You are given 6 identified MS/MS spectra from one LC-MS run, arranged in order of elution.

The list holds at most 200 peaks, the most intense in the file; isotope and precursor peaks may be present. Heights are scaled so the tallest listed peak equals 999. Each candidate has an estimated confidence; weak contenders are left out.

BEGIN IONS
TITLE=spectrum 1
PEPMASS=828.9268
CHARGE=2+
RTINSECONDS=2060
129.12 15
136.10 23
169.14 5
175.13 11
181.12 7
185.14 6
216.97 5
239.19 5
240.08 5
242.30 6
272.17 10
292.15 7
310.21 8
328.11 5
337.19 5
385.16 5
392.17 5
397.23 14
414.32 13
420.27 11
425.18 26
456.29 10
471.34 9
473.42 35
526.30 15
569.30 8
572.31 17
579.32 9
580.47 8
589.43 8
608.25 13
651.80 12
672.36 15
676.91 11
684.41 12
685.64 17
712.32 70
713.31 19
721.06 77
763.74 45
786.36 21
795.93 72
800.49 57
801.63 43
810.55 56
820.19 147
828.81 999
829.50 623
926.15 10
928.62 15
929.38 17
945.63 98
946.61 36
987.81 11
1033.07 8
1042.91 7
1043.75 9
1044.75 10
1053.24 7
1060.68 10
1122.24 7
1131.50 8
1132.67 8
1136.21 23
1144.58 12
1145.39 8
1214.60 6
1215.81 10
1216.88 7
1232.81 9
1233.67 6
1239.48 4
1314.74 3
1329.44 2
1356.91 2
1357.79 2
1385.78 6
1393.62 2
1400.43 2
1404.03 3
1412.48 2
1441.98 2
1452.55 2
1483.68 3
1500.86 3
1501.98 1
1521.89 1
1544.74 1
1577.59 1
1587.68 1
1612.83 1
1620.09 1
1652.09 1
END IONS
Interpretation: SEAHTADGISIRFPR
Confidence: confident
Matched intensity: 23%
Identified fragments:
m/z 175.13: y1
m/z 216.97: b2
m/z 272.17: y2
m/z 397.23: a4
m/z 425.18: b4
m/z 473.42: y8++
m/z 526.30: b5
m/z 569.30: a6
m/z 579.32: b6-H2O
m/z 685.64: y12++
m/z 712.32: b7
m/z 713.31: b7 13C
m/z 721.06: y13++
m/z 820.19: precursor-H2O++
m/z 928.62: y8-NH3
m/z 945.63: y8
m/z 946.61: y8 13C
m/z 1043.75: y9-NH3
m/z 1060.68: y9
m/z 1131.50: y10
m/z 1214.60: y11-H2O
m/z 1215.81: y11-NH3
m/z 1216.88: y11-NH3 13C
m/z 1232.81: y11
m/z 1233.67: y11 13C
m/z 1385.78: b13

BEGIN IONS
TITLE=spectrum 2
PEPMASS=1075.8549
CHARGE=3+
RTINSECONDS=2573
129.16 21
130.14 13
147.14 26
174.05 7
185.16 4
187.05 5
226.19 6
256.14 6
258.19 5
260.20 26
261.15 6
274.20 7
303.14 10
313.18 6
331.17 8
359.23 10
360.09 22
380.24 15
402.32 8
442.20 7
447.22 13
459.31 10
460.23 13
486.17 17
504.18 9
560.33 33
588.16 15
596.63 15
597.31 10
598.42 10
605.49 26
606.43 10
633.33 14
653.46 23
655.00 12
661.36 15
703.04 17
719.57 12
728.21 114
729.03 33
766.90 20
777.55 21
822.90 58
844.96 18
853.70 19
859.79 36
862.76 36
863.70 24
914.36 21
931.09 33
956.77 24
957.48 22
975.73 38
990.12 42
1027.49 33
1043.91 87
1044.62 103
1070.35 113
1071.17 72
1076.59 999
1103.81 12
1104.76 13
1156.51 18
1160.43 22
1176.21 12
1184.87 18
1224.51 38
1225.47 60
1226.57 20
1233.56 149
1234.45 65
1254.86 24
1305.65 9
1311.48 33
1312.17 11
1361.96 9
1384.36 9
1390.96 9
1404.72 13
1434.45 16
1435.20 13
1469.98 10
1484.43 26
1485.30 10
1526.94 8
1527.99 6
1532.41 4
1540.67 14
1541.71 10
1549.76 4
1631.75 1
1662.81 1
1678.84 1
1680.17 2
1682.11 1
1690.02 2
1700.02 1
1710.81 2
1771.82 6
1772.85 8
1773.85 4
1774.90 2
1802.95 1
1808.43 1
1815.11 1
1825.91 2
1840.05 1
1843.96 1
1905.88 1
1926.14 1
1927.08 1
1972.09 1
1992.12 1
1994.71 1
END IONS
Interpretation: [Acetyl]-MEGSGEQPGPQPQHPGDHRIRDGDFVVLK
Confidence: confident
Matched intensity: 31%
Identified fragments:
m/z 129.16: y1-H2O
m/z 147.14: y1
m/z 174.05: b1
m/z 260.20: y2
m/z 303.14: b2
m/z 359.23: y3
m/z 360.09: b3
m/z 447.22: b4
m/z 486.17: b5-H2O
m/z 504.18: b5
m/z 605.49: y5
m/z 606.43: y5 13C
m/z 633.33: b6
m/z 728.21: y12++
m/z 777.55: y7
m/z 822.90: y22+++
m/z 853.70: y15-H2O++
m/z 862.76: y15++
m/z 931.09: y16++
m/z 956.77: b26+++
m/z 1027.49: b28+++
m/z 1043.91: y18++
m/z 1156.51: y20++
m/z 1184.87: y21++
m/z 1225.47: b22++
m/z 1233.56: y22++
m/z 1311.48: b24++
m/z 1361.96: y24++
m/z 1434.45: b26++
m/z 1526.94: y28++
m/z 1540.67: b28++
m/z 1771.82: b17
m/z 1772.85: b17 13C

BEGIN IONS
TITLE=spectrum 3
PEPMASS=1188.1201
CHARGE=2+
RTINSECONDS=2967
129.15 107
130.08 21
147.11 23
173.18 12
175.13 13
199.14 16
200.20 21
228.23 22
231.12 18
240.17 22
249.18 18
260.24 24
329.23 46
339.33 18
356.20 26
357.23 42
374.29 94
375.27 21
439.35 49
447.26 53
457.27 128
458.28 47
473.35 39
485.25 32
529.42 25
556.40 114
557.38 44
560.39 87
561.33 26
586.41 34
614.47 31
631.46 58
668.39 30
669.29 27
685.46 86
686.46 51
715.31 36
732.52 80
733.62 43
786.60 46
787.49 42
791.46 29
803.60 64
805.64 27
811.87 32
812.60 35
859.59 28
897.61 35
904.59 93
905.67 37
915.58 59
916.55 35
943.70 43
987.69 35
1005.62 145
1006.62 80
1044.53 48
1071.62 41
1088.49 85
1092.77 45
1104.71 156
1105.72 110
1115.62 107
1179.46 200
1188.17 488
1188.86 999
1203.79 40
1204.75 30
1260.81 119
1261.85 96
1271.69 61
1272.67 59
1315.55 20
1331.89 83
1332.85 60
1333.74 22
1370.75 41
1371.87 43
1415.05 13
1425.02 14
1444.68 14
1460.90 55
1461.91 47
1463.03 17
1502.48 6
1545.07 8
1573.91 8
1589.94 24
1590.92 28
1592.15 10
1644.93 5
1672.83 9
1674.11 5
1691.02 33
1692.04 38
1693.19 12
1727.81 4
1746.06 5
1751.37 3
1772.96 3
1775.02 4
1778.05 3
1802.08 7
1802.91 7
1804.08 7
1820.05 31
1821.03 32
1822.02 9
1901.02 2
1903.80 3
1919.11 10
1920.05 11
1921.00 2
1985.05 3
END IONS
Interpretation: AEKQVETEEAGVVTTATASVNLK
Confidence: confident
Matched intensity: 59%
Identified fragments:
m/z 129.15: y1-H2O
m/z 147.11: y1
m/z 173.18: a2
m/z 260.24: y2
m/z 329.23: b3
m/z 357.23: y3-NH3
m/z 374.29: y3
m/z 375.27: y3 13C
m/z 439.35: b4-H2O
m/z 457.27: b4
m/z 458.28: b4 13C
m/z 473.35: y4
m/z 556.40: b5
m/z 557.38: b5 13C
m/z 560.39: y5
m/z 561.33: y5 13C
m/z 614.47: y6-NH3
m/z 631.46: y6
m/z 668.39: b6-NH3
m/z 685.46: b6
m/z 686.46: b6 13C
m/z 732.52: y7
m/z 733.62: y7 13C
m/z 803.60: y8
m/z 897.61: b8-H2O
m/z 904.59: y9
m/z 905.67: y9 13C
m/z 915.58: b8
m/z 916.55: b8 13C
m/z 987.69: y10-H2O
m/z 1005.62: y10
m/z 1006.62: y10 13C
m/z 1044.53: b9
m/z 1088.49: y21++
m/z 1104.71: y11
m/z 1105.72: y11 13C
m/z 1115.62: b10
m/z 1179.46: precursor-H2O++
m/z 1203.79: y12
m/z 1204.75: y12 13C
m/z 1260.81: y13
m/z 1261.85: y13 13C
m/z 1271.69: b12
m/z 1272.67: b12 13C
m/z 1331.89: y14
m/z 1332.85: y14 13C
m/z 1370.75: b13
m/z 1371.87: b13 13C
m/z 1460.90: y15
m/z 1461.91: y15 13C
m/z 1589.94: y16
m/z 1590.92: y16 13C
m/z 1672.83: y17-H2O
m/z 1691.02: y17
m/z 1692.04: y17 13C
m/z 1727.81: b17-NH3
m/z 1802.08: y18-H2O
m/z 1820.05: y18
m/z 1821.03: y18 13C
m/z 1901.02: y19-H2O
m/z 1919.11: y19
m/z 1920.05: y19 13C
m/z 1985.05: b20-NH3

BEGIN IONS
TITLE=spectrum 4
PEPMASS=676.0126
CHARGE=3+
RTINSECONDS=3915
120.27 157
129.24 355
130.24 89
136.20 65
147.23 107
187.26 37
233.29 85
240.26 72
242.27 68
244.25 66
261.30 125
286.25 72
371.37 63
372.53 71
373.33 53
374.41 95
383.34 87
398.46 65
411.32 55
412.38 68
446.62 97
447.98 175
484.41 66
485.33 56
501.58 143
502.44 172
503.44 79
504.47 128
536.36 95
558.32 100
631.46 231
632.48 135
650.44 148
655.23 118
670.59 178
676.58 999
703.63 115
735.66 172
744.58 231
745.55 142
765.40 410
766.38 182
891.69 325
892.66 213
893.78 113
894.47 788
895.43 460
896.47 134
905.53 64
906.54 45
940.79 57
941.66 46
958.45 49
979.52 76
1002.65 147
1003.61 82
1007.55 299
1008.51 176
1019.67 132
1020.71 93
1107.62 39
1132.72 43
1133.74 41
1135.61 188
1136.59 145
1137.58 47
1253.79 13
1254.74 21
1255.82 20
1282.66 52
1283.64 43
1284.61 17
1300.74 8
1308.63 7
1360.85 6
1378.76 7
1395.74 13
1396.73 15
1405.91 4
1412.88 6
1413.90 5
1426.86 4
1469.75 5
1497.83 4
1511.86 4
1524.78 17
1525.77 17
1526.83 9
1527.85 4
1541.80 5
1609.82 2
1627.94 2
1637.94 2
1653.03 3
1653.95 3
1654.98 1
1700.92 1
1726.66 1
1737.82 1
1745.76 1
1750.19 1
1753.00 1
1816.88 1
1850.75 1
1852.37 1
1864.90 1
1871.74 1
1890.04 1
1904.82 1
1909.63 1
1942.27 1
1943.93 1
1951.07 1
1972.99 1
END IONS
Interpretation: [Acetyl]-SRSYNDELQFLEKINK
Confidence: confident
Matched intensity: 66%
Identified fragments:
m/z 120.27: F immonium
m/z 129.24: y1-H2O
m/z 136.20: Y immonium
m/z 147.23: y1
m/z 187.26: b3++
m/z 244.25: y2-NH3
m/z 261.30: y2
m/z 286.25: b2
m/z 374.41: y3
m/z 383.34: b6++
m/z 446.62: y7++
m/z 447.98: b7++
m/z 484.41: y4-H2O
m/z 501.58: y8-H2O++
m/z 502.44: y4
m/z 504.47: b8++
m/z 536.36: b4
m/z 631.46: y5
m/z 650.44: b5
m/z 744.58: y6
m/z 745.55: y6 13C
m/z 765.40: b6
m/z 766.38: b6 13C
m/z 891.69: y7
m/z 892.66: y7 13C
m/z 894.47: b7
m/z 895.43: b7 13C
m/z 1002.65: y8-NH3
m/z 1003.61: y8-NH3 13C
m/z 1007.55: b8
m/z 1008.51: b8 13C
m/z 1019.67: y8
m/z 1020.71: y8 13C
m/z 1107.62: a9
m/z 1132.72: y9
m/z 1135.61: b9
m/z 1136.59: b9 13C
m/z 1282.66: b10
m/z 1283.64: b10 13C
m/z 1395.74: b11
m/z 1524.78: b12
m/z 1525.77: b12 13C

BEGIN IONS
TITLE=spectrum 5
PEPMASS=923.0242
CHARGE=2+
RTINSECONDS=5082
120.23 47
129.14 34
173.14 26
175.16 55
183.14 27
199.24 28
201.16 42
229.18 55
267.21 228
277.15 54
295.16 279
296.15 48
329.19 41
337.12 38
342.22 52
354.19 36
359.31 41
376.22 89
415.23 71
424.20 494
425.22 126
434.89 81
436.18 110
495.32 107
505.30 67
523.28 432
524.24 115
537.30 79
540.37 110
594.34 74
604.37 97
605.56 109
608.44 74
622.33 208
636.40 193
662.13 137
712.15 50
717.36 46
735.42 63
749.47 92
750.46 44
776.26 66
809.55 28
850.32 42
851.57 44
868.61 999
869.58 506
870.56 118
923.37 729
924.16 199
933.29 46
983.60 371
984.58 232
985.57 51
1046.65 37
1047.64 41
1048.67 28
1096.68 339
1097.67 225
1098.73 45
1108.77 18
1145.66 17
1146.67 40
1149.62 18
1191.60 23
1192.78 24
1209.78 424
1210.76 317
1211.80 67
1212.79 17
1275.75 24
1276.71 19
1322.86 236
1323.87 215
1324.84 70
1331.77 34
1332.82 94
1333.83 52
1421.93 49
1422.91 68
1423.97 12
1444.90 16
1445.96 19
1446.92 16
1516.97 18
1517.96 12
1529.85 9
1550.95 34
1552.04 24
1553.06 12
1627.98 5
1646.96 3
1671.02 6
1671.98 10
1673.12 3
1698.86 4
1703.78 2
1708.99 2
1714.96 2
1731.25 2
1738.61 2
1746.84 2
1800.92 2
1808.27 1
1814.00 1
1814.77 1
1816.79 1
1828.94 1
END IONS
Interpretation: FFEVILIDPFHKAIR
Confidence: confident
Matched intensity: 66%
Identified fragments:
m/z 175.16: y1
m/z 267.21: a2
m/z 277.15: b2-H2O
m/z 295.16: b2
m/z 342.22: y3-NH3
m/z 359.31: y3
m/z 424.20: b3
m/z 425.22: b3 13C
m/z 434.89: y7++
m/z 495.32: a4
m/z 505.30: b4-H2O
m/z 523.28: b4
m/z 524.24: b4 13C
m/z 605.56: y10++
m/z 608.44: a5
m/z 636.40: b5
m/z 662.13: y11++
m/z 749.47: b6
m/z 750.46: b6 13C
m/z 851.57: y7-NH3
m/z 868.61: y7
m/z 869.58: y7 13C
m/z 983.60: y8
m/z 984.58: y8 13C
m/z 1046.65: a9
m/z 1096.68: y9
m/z 1097.67: y9 13C
m/z 1192.78: y10-NH3
m/z 1209.78: y10
m/z 1210.76: y10 13C
m/z 1322.86: y11
m/z 1323.87: y11 13C
m/z 1421.93: y12
m/z 1550.95: y13
m/z 1552.04: y13 13C
m/z 1671.02: b14

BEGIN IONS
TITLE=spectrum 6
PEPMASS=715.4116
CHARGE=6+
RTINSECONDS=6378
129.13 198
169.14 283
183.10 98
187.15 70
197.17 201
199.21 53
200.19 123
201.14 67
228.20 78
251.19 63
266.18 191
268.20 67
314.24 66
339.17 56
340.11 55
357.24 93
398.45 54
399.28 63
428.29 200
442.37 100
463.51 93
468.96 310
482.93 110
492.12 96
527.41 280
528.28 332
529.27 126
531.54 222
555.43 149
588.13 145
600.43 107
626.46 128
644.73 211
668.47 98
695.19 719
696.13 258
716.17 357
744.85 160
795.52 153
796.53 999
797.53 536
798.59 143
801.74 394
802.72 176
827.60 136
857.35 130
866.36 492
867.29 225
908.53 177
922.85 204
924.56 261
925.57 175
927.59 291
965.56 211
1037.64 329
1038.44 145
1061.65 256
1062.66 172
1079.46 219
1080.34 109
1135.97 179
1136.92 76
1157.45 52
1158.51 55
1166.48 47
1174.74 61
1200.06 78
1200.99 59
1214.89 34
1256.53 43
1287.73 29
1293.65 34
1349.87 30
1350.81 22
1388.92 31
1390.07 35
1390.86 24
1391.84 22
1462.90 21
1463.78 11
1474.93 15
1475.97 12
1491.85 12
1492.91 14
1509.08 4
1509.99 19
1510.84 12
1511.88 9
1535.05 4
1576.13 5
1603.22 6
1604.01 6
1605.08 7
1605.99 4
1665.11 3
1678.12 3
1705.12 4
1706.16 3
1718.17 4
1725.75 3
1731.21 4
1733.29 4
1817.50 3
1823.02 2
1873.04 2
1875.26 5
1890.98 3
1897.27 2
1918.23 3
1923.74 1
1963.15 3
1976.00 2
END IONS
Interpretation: QVEVKEGLVPVSEDPVAIKIAELLENVTLIHKPVSLQPR
Confidence: confident
Matched intensity: 54%
Identified fragments:
m/z 200.19: a2
m/z 228.20: b2
m/z 339.17: b3-H2O
m/z 357.24: b3 or b6++
m/z 428.29: a4
m/z 442.37: b8++
m/z 492.12: b9++
m/z 531.54: y9++ or b10-H2O++
m/z 588.13: y10++
m/z 600.43: y5
m/z 644.73: y11++
m/z 695.19: y12++
m/z 744.85: y13++
m/z 796.53: y7
m/z 797.53: y7 13C
m/z 801.74: y14++
m/z 866.36: y15++ or b8-NH3
m/z 922.85: y16++
m/z 924.56: y8
m/z 925.57: y8 13C
m/z 965.56: b9-NH3 or y26+++
m/z 1037.64: y28+++
m/z 1061.65: y9
m/z 1062.66: y9 13C
m/z 1079.46: y19++ or b10
m/z 1135.97: y20++ or y31+++
m/z 1166.48: b22++
m/z 1174.74: y10
m/z 1200.06: y21++
m/z 1256.53: y22++
m/z 1287.73: y11
m/z 1388.92: y12
m/z 1390.07: y25++

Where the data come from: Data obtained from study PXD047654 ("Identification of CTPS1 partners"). Taxon: Homo sapiens. Recorded for this sample: strain: HEK293T; material: cells; extract: GFP-Trap immunoprecipitate, on-bead tryptic digest. Digest: trypsin. Spectra were acquired by HCD fragmentation; the instrument was Orbitrap Fusion. Fragment tolerance: 0.5 m/z.